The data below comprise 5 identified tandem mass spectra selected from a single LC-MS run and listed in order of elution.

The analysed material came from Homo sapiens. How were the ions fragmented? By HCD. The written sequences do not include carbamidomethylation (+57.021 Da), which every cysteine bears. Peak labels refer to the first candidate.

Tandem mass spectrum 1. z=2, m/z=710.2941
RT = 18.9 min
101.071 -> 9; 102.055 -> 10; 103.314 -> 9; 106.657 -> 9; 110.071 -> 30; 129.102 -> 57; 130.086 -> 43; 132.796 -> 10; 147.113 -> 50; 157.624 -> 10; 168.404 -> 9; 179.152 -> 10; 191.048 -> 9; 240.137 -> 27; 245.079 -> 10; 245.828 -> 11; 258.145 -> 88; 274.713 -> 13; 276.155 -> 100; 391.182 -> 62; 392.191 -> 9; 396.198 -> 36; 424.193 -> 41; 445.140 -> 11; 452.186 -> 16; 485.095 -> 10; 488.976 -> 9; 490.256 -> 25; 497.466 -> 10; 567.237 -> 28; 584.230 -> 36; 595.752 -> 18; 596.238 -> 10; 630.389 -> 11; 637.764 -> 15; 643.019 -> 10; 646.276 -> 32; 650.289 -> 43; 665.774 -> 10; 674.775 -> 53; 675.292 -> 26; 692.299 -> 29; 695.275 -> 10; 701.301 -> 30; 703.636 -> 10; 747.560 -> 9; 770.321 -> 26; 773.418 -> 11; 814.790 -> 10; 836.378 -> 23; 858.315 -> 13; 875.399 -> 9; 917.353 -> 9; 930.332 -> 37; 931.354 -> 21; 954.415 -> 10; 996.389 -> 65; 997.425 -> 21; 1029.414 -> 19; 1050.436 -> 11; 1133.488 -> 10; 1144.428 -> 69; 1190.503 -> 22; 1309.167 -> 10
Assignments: a2 101.07, immonium E 102.06, immonium H 110.07, y1-H2O 129.10, y1-NH3 130.09, y1 147.11, internal-DE 245.08, y2-H2O 258.15, y2 276.16, y3 391.18, a5 396.20, b5 424.19, y4 490.26, y8++ 567.24, b6 584.23, y10++ 646.28, y5 650.29, y11-H2O++ 665.77, y11++ 674.78, parent-H2O++ 701.30, b8 930.33, y7 996.39, b9 1029.41, b10 1144.43
Likeliest peptide: AGTGHCWCVDEK
Conf.: confident
Next best: none
Mass error: +2.1 ppm; Precursor neutral mass: 1418.574 Da

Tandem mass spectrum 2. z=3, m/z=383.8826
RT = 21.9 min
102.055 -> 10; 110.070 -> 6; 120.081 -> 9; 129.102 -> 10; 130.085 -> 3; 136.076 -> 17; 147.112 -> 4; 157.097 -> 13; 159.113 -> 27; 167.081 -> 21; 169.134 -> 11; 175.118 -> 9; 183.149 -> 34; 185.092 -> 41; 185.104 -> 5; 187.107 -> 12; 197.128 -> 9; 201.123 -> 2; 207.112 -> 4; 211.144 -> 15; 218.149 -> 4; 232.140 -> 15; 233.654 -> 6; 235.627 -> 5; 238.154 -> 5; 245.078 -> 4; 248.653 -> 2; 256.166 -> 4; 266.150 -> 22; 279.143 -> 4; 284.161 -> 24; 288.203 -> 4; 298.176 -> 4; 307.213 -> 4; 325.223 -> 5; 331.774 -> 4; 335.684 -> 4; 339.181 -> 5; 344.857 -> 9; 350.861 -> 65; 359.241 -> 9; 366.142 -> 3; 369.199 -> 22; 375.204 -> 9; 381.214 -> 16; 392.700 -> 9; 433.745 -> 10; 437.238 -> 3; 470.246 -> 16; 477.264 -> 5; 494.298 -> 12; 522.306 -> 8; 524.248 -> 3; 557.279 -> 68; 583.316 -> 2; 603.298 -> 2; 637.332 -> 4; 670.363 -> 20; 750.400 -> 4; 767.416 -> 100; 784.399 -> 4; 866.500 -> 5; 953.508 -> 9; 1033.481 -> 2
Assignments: immonium H 110.07, internal-PS-CO 157.10, internal-SV-CO 159.11, internal-PS-H2O 167.08, a2 169.13, y1 175.12, internal-PI-CO 183.15, internal-PS 185.09, y3++ 185.10, internal-SV 187.11, b2 197.13, internal-IS 201.12, internal-PI 211.14, y2 232.14, y4++ 235.63, a3 256.17, b3-H2O 266.15, y5++ 279.14, b3 284.16, internal-PIS 298.18, y6++ 335.68, y10+++ 350.86, y3 369.20, y7-H2O++ 375.20, internal-PSVP 381.21, y8++ 433.75, y4 470.25, y9++ 477.26, internal-PSVPI 494.30, y5 557.28, y6 670.36, y7 767.42, y9 953.51
Likeliest peptide: VPSVPISTHGR
Conf.: confident
Next best: none
Mass error: -3.7 ppm; Precursor neutral mass: 1148.626 Da

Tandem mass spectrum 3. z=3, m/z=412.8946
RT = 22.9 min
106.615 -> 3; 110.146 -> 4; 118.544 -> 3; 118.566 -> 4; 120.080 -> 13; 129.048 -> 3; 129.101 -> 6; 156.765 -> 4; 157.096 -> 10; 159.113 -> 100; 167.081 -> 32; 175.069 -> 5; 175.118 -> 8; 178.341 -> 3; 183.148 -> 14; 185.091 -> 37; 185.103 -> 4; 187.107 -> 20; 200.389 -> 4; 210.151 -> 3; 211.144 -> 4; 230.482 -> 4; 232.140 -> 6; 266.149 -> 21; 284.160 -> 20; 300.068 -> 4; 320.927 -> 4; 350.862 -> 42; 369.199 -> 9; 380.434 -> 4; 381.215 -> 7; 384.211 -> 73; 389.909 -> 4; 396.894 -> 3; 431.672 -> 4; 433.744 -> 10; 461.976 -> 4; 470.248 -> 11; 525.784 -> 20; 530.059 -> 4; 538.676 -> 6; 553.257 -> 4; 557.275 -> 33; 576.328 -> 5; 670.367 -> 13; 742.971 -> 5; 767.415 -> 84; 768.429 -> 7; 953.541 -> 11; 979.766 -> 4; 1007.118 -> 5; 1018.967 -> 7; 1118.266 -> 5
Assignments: internal-PS-CO 157.10, a2 159.11, internal-PS-H2O 167.08, y1 175.12, internal-PI-CO 183.15, internal-PS 185.09, y3++ 185.10, b2 187.11, internal-PI 211.14, y2 232.14, b3-H2O 266.15, b3 284.16, y10+++ 350.86, y3 369.20, internal-PSVP 381.22, y7++ 384.21, y8++ 433.74, y4 470.25, y10++ 525.78, y5 557.28, y6 670.37, b8 767.42
Likeliest peptide: SVPSVPISTHGR
Conf.: confident
Next best: none
Mass error: -0.2 ppm; Precursor neutral mass: 1235.662 Da

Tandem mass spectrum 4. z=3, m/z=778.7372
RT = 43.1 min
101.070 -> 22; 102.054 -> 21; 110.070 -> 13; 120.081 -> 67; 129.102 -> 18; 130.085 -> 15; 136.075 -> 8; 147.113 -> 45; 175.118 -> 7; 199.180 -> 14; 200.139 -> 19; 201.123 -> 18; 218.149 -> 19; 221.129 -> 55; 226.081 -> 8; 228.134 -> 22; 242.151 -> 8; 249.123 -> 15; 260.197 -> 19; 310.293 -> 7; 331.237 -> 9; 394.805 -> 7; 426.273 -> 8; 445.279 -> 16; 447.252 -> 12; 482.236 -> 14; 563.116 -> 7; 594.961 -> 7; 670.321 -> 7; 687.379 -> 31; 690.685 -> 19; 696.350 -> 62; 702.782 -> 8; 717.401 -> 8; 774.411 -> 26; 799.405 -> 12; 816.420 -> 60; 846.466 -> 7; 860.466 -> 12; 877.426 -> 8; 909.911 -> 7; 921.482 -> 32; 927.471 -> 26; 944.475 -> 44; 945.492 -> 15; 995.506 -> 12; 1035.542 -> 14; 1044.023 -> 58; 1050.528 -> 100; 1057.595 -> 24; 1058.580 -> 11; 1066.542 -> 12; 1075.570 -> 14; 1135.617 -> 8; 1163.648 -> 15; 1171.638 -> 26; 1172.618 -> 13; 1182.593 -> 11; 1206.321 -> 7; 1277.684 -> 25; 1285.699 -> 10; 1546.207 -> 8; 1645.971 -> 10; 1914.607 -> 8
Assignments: immonium Q 101.07, immonium E 102.05, immonium F 120.08, y1-H2O 129.10, y1-NH3 130.09, y1 147.11, internal-IN-CO 200.14, internal-TV 201.12, internal-IN 228.13, b5++ 242.15, y2 260.20, y3 331.24, b4 426.27, y4 445.28, y6 687.38, b7 717.40, b8 774.41, y7-NH3 799.41, y7 816.42, b9 921.48, y8-NH3 927.47, y8 944.48, y18-H2O++ 995.51, b10 1050.53
Likeliest peptide: KPTVGSFGFEINLQENQNALK
Conf.: confident
Next best: none
Mass error: -5.0 ppm; Precursor neutral mass: 2333.190 Da

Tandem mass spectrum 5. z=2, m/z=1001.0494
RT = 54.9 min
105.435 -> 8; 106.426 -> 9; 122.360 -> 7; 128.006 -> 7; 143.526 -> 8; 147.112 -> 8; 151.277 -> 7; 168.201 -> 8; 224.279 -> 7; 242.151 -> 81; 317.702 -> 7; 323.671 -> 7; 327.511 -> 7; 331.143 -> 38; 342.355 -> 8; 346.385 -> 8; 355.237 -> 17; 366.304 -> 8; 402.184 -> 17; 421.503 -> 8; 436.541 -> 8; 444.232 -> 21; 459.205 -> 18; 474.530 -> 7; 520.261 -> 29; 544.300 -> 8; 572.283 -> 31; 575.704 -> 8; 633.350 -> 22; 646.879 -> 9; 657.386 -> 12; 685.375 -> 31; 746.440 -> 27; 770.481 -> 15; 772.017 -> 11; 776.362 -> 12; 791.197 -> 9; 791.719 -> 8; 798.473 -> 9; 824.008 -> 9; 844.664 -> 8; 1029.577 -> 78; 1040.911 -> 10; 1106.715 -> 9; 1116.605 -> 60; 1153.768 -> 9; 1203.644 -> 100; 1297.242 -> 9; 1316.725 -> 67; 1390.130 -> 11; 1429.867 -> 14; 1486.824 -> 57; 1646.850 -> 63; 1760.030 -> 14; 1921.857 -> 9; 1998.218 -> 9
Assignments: y1 147.11, b3 242.15, internal-ICG 331.14, b4 355.24, internal-IICG 444.23, y4 520.26, b6 572.28, y5 633.35, b7 685.38, y9 1029.58, y10 1116.61, y11 1203.64, y12 1316.73, y14 1486.82, y15 1646.85
Likeliest peptide: GAIICGLLSSPSVLLCNVK
Conf.: confident
Next best: none
Mass error: +2.2 ppm; Precursor neutral mass: 2000.084 Da